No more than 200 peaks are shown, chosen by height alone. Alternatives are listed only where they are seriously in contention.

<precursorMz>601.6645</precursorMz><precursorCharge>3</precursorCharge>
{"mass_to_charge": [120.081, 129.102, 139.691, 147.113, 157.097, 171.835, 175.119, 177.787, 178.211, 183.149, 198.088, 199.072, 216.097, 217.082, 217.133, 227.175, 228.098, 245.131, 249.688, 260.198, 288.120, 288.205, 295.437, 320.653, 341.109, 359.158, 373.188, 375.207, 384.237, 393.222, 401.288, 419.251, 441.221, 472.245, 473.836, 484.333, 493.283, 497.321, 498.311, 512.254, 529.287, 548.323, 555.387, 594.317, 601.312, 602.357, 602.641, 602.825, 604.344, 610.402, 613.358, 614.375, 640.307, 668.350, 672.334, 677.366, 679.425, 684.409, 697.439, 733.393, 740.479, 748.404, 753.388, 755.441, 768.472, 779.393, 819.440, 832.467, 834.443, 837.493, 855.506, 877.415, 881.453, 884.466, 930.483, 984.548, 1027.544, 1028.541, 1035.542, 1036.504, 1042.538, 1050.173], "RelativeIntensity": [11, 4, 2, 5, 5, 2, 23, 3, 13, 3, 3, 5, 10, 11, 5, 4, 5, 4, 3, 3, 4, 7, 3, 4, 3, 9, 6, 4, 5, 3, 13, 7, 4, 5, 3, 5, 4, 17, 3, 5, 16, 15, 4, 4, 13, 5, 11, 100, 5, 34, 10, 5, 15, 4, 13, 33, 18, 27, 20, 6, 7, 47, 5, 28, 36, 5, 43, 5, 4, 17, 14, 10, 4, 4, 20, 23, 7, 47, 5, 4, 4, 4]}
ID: RQVLLSASEAAEM[Oxidation]ILR (confidence 0.99)
Modified residues: oxidation on M13
Elemental formula: C76H135N23O25S
Calculated monoisotopic mass: 1801.9720 Da
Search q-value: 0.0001
Observed mass: 1801.972 Da
Order not shown by the fragments: R1-V3
Labelled peaks: 175.119 y(1), 288.205 y(2), 401.288 y(3), 548.323 y(4), 677.366 y(5), 748.404 y(6), 819.440 y(7), 384.237 b(3), 497.321 b(4), 610.402 b(5), 697.439 b(6), 768.472 b(7), 855.506 b(8), 984.548 b(9), 684.409 y(6)-CH4SO, 755.441 y(7)-CH4SO, 679.425 b(6)-H2O, 837.493 b(8)-H2O, 419.251 b(8)-H2O++, 740.479 a(7), 199.072 int SE-H2O, 217.082 int SE, 227.175 int LL, 288.120 int ASE, 359.158 int ASEA

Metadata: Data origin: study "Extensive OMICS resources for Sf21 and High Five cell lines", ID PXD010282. Species listed for the study: Spodoptera frugiperda and Trichoplusia ni. The protein sample was treated with trypsin for digestion. Fragments with a clear isotope pattern were recalculated as singly charged ions.